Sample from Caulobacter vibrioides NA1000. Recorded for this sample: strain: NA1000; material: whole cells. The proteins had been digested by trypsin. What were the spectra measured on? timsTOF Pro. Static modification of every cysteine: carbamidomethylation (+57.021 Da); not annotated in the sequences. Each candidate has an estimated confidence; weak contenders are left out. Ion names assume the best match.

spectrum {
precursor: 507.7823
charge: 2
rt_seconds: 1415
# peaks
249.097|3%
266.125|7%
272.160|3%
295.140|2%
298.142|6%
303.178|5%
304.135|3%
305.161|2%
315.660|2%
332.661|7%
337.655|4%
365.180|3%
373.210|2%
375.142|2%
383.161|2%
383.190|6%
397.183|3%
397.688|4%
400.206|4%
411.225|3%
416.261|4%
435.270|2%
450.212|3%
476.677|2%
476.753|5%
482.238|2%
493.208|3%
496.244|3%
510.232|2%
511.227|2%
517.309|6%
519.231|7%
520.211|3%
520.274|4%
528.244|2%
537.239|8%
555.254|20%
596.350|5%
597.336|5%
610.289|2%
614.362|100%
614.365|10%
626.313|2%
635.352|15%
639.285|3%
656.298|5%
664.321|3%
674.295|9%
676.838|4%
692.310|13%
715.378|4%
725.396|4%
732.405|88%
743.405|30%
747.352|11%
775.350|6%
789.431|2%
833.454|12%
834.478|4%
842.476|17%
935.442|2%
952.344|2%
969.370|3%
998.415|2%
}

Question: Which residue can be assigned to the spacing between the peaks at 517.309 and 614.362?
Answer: A gap of 97.053 fits proline (P), residue mass 97.053.

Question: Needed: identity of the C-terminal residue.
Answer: That is arginine (R).

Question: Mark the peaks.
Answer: 303.178: y3, 416.261: y4, 517.309: y5, 614.362: y6, 743.405: y7, 842.476: y8, 272.160: b3, 596.350: y6-18, 597.336: y6-17, 725.396: y7-18, 383.190: b4-18

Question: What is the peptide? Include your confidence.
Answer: TAVEPTLAGR
Posterior probability: 0.99
Also possible: none found

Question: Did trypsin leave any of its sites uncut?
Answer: Zero missed sites.

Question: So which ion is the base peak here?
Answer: Ion y6 is the peak at m/z 614.362: the last 6 residues (PTLAGR), charge 1+.

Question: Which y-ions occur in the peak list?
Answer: y3, y4, y5, y6, y7 and y8.